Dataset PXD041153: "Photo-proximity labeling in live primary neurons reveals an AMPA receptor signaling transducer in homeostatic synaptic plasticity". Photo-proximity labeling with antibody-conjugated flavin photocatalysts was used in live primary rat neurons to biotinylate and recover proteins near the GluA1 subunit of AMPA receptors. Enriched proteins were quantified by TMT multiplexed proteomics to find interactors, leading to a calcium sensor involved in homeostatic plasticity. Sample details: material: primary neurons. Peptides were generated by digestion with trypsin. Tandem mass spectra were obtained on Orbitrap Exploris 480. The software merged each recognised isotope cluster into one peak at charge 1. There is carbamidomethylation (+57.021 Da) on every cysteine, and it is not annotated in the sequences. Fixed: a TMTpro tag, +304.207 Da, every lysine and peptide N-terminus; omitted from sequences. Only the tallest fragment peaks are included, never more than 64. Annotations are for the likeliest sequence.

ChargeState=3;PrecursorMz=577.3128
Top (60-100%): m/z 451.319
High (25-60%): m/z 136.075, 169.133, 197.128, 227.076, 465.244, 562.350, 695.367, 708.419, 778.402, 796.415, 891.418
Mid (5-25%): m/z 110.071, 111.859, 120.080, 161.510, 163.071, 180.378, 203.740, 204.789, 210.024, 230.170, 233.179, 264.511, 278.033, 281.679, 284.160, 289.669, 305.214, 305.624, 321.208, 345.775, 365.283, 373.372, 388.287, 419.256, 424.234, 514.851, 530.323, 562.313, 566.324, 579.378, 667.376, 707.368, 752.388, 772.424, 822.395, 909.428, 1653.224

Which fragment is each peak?
y1 (451.319); y2 (579.378); y3 (708.419); b1 (465.244); b3 (707.368); b4 (822.395); b5 (909.428); y2-NH3 (562.350); y2-NH3(2+) (281.679); b5-H2O (891.418); tag ion (305.214)

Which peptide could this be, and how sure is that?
{"CLEDSLEQK": "99%"}